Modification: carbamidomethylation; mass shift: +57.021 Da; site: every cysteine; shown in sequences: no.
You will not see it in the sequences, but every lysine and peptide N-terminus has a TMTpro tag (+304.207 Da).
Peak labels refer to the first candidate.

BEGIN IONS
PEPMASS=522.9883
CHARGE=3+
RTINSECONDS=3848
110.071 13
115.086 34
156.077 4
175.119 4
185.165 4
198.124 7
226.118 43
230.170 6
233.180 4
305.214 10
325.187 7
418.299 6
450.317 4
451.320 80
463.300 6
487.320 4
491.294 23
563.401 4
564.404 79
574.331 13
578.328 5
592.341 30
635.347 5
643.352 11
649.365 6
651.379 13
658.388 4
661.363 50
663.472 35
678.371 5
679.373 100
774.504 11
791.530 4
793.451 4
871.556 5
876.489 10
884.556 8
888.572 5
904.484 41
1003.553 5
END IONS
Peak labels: 198.124 is int PQ-CO | 226.118 is int PQ | 305.214 is intact tag | 325.187 is int PQV | 451.320 is y1 | 463.300 is a1 | 491.294 is b1 | 564.404 is y2 | 574.331 is b2-H2O | 592.341 is b2 | 651.379 is a3 | 661.363 is b3-H2O | 663.472 is y3 | 679.373 is b3 | 774.504 is y4-NH3 | 791.530 is y4 | 871.556 is y5-NH3 | 876.489 is a5 | 904.484 is b5 | 1003.553 is b6
Potential peptides: {"WTSPQVIK": "99%"}
Precursor error: +0.3 ppm; Bond coverage: 7 of 7; Precursor neutral mass: 1565.943 Da; Residues the ladder does not order: none

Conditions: This one is from Rattus norvegicus. Conditions of this sample: material: hippocampus; time: aged (70 weeks old at start); tmt mix: ethanol gavage and water gavage rats; fraction: 16. The proteins underwent trypsin digestion. The instrument was Q Exactive HF.